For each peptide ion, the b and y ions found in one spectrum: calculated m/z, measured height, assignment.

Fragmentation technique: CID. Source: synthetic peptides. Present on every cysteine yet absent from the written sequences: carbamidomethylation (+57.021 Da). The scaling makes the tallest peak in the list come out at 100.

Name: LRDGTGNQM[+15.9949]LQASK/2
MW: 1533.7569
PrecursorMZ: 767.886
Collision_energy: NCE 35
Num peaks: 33
234.145 12 y2
270.192 14 b2
305.182 32 y3
385.219 75 b3
433.241 22 y4
442.241 3 b4
495.227 10 b9^2+
543.289 27 b5
546.325 21 y5
547.269 15 y10^2+
551.769 15 b10^2+
575.780 19 y11^2+
600.310 19 b6
615.798 15 b11^2+
633.293 12 y12^2+
651.317 18 b12^2+
693.360 36 y6
694.833 45 b13^2+
711.344 21 y13^2+
714.353 58 b7
821.419 25 y7
842.411 39 b8
935.461 11 y8
989.447 34 b9
992.483 9 y9
1093.531 4 y10
1102.531 45 b10
1150.552 100 y11
1230.590 59 b11
1265.579 19 y12
1301.627 79 b12
1388.659 27 b13
1421.680 1 y13

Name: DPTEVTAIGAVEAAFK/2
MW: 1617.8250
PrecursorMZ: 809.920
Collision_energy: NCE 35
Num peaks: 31
294.181 4 y2
314.135 2 b3
365.218 3 y3
436.255 6 y4
443.177 11 b4
453.258 1 y9^2+
539.301 1 y11^2+
542.246 24 b5
565.298 10 y5
588.835 1 y12^2+
643.293 14 b6
653.356 1 y13^2+
664.366 11 y6
714.330 27 b7
735.404 24 y7
752.406 3 y15^2+
792.425 100 y8
827.415 44 b8
884.436 14 b9
905.509 46 y9
955.473 8 b10
976.546 22 y10
1054.542 7 b11
1077.594 47 y11
1176.662 20 y12
1183.584 4 b12
1254.621 4 b13
1305.705 3 y13
1325.658 5 b14
1406.753 1 y14
1472.727 4 b15

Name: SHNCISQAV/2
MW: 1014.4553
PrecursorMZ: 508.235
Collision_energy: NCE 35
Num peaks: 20
189.123 9 y2
225.098 1 b2
250.090 1 b4^2+
306.632 1 b5^2+
317.182 4 y3
339.141 1 b3
350.148 1 b6^2+
404.214 26 y4
414.177 4 b7^2+
449.695 100 b8^2+
464.719 1 y8^2+
499.172 12 b4
517.298 1 y5
612.256 31 b5
677.329 1 y6
699.288 7 b6
791.372 1 y7
827.346 21 b7
898.384 10 b8
928.431 1 y8